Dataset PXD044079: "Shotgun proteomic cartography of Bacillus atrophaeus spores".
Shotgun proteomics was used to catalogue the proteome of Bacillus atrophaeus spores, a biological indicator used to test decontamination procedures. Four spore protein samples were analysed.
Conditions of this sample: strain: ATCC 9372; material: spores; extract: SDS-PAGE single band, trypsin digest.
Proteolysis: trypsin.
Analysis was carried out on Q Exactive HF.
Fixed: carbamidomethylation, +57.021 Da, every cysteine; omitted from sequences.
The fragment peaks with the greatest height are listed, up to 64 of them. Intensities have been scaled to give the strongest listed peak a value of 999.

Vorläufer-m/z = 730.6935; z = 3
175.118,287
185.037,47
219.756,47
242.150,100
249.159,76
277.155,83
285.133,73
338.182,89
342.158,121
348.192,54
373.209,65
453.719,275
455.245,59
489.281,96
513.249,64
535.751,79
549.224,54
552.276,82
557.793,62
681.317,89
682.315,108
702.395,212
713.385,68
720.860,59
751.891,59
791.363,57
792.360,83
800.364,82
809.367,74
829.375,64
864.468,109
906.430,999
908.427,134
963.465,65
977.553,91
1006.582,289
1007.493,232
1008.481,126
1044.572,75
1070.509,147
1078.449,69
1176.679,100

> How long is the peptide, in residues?
It contains 18 residues.

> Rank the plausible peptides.
#1 IQQKAEEENITPQEYVDR: secure

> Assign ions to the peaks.
175.12  y1
242.15  b2
453.72  y7++
535.75  b9++
552.28  y4
681.32  y5
791.36  y6-H2O
792.36  y6-NH3
809.37  y6
906.43  y7
1008.48  b17++
1070.51  b9

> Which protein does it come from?
Methionine--tRNA ligase (metG, A0ABM5M3D2), residues 59 to 76.

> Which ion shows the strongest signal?
m/z 906.430 is y7: the last 7 residues (PQEYVDR), charge 1+.

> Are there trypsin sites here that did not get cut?
Uncut after K4; total 1.

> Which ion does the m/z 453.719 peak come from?
The signal at m/z 453.719 corresponds to y7++, namely the last 7 residues (PQEYVDR), charge 2+.